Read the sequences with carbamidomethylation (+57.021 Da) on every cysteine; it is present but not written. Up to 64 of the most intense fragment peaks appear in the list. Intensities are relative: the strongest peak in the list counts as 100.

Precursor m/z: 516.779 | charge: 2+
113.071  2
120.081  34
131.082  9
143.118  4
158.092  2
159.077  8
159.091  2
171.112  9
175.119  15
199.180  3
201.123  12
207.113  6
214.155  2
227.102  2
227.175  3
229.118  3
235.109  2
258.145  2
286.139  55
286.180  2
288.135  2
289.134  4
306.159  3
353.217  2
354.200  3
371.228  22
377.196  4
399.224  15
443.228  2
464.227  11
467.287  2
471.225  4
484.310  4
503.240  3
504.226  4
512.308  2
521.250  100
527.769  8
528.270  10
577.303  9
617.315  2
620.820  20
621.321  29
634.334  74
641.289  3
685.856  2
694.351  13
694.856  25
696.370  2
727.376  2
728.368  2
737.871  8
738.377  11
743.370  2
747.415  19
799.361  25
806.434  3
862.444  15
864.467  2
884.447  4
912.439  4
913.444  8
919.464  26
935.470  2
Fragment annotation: SA-CO internal at 131.08 | a2 at 143.12 | y1-NH3 at 158.09 | SA internal at 159.08 | b2 at 171.11 | y1 at 175.12 | IL-CO internal at 199.18 | DI-CO internal at 201.12 | IL internal at 227.18 | DI internal at 229.12 | a3 at 258.15 | b3 at 286.14 | y2-NH3 at 289.13 | y2 at 306.16 | a4 at 371.23 | y3 at 377.20 | b4 at 399.22 | y4 at 464.23 | a5 at 484.31 | y5-H2O at 503.24 | y5-NH3 at 504.23 | b5 at 512.31 | y5 at 521.25 | y6 at 634.33 | y7 at 747.42 | y8 at 862.44 | y9 at 919.46
Candidate sequences:
#1 LGDILGSAMR - 0.99
Modified residues: none
Elemental formula: C43H77N13O14S
Monoisotopic mass: 1031.5434 Da
Explained intensity: 62%
Cleavages seen: 9 of 9
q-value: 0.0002
Protein match: Alpha-2-macroglobulin (A2M, Q7SIH1)
Position in protein: 988-997
Organism: Bos taurus
Observed mass: 1031.543 Da
Residues whose order the peaks leave open: none

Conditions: The origin of the sample is Mus musculus. Sample details: material: primary myoblasts; genotype: floxed control (Tnf flox); time: 2 days differentiation; extract: cytoplasmic protein fraction. Proteins were proteolysed with trypsin. For these measurements the instrument was Orbitrap Exploris 480 and fragmentation was done by HCD.